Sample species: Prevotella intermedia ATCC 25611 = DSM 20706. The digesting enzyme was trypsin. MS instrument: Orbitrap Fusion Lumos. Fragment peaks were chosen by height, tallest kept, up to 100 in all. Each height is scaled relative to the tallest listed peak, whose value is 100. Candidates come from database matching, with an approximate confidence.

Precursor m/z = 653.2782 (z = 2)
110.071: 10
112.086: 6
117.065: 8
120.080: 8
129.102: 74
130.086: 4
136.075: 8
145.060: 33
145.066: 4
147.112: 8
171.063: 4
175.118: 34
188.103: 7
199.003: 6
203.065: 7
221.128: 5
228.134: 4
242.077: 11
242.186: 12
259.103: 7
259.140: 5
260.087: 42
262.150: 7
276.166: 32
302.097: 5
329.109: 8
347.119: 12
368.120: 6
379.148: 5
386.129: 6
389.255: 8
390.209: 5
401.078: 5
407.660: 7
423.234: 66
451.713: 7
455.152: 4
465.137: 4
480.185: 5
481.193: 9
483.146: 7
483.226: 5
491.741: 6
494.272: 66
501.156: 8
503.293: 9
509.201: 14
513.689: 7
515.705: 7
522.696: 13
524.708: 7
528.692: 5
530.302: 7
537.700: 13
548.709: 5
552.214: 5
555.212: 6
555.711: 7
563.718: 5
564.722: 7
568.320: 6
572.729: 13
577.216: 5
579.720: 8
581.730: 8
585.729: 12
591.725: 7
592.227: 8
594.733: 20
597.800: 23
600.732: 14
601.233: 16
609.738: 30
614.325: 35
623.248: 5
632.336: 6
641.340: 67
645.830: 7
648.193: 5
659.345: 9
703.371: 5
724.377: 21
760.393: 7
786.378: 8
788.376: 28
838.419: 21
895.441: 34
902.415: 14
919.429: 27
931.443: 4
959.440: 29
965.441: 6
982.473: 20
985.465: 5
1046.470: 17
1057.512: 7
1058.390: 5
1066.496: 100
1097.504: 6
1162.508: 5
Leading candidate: SGDSGNM(+15.99)FAFTR (0.99)
Calculated monoisotopic mass: 1304.5456 Da
Precursor error: -2.8 ppm
Matched intensity: 45%
Bonds covered: 10 of 11
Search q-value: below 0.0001
Observed mass: 1304.542 Da
Peak identities:
112.086 R-NH3 immonium
117.065 a2
120.080 F immonium
145.060 b2
175.118 y1
242.077 b3-H2O
259.103 internal SGN
259.140 y2-NH3
260.087 b3
276.166 y2
329.109 b4-H2O
347.119 b4
386.129 b5-H2O
423.234 y3
451.713 y7²⁺
494.272 y4
501.156 b6-NH3
641.340 y5
648.193 b7-NH3
724.377 y6-CH4SO
788.376 y6
838.419 y7-CH4SO
895.441 y8-CH4SO
902.415 y7
959.440 y8
982.473 y9-CH4SO
1046.470 y9
1097.504 y10-CH4SO